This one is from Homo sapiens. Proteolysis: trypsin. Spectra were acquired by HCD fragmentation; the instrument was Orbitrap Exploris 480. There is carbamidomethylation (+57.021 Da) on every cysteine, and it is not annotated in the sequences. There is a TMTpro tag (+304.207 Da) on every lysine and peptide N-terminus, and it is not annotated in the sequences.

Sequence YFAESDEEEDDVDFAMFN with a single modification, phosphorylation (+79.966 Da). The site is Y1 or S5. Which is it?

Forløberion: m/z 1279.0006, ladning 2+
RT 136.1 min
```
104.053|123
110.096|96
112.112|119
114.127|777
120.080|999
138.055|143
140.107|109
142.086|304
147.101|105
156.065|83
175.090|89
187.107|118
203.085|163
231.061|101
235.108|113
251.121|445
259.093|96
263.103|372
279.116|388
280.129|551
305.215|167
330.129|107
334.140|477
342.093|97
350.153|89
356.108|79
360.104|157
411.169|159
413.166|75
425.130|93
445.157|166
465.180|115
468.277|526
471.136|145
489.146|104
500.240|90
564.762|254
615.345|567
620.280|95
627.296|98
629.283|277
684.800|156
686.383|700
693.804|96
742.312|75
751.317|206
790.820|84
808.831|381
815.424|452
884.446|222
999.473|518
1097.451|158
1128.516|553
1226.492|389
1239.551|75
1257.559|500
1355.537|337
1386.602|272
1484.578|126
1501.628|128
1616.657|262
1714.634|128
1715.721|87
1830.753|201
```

site: S5 | peptide: YFAES[+79.9663]DEEEDDVDFAMFN. For b1 at 468.277, b2 at 615.345 and b3 at 686.383, S5 gives a match and placement on Y1 gives none.

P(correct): 99%
Peak identities:
immonium M: 104.053
immonium F: 120.080
internal AM-CO: 175.090
internal AM: 203.085
internal DD: 231.061
internal MF-CO: 251.121
internal EE: 259.093
y2-NH3: 263.103
internal MF: 279.116
y2: 280.129
whole tag: 305.215
internal DDV: 330.129
internal DFA: 334.140
internal EDD-H2O: 342.093
internal FAM: 350.153
internal EDD: 360.104
y3: 411.169
internal DDVD: 445.157
y4-NH3: 465.180
b1: 468.277
internal EEDD: 489.146
b2: 615.345
b3: 686.383
b4: 815.424
b5-H3PO4: 884.446
b6-H3PO4: 999.473
b6: 1097.451
b7-H3PO4: 1128.516
b7: 1226.492
b8-H3PO4: 1257.559
b8: 1355.537
b9-H3PO4: 1386.602
b9: 1484.578
b10-H3PO4: 1501.628
b11-H3PO4: 1616.657
b11: 1714.634
b12-H3PO4: 1715.721
b13-H3PO4: 1830.753